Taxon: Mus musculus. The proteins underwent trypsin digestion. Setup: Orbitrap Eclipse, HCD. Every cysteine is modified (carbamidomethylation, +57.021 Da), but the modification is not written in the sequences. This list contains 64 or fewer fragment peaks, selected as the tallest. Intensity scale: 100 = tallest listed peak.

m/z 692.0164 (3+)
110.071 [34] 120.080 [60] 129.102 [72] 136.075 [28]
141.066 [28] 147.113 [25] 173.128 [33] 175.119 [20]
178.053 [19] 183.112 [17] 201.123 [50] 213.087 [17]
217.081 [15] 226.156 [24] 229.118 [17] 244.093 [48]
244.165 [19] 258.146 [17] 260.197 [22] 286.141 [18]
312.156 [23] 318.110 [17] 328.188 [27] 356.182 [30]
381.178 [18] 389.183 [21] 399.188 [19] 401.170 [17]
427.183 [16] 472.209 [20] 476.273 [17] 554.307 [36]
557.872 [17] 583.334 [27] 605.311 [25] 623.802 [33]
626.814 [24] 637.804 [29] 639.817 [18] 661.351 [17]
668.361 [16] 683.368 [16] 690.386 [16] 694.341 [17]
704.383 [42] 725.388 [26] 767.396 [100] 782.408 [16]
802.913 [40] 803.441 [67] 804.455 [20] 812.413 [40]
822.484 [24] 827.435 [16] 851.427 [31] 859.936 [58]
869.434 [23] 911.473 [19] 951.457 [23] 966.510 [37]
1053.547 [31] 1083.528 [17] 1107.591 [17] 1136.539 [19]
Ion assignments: y1 at 147.113 | y2 at 260.197 | y4 at 583.334 | y9^2 at 554.307 | y11^2 at 661.351 | y13^2 at 767.396 | y14^2 at 802.913 | y15^2 at 859.936 | b3 at 356.182 | y1-18 at 129.102 | y15-17^2 at 851.427 | a3 at 328.188 | PDV internal at 312.156 | PDVD internal at 427.183 | imm. H at 110.071
Putative peptide: [Formyl]-VDINAPDVDVRGPDWHLK (very low)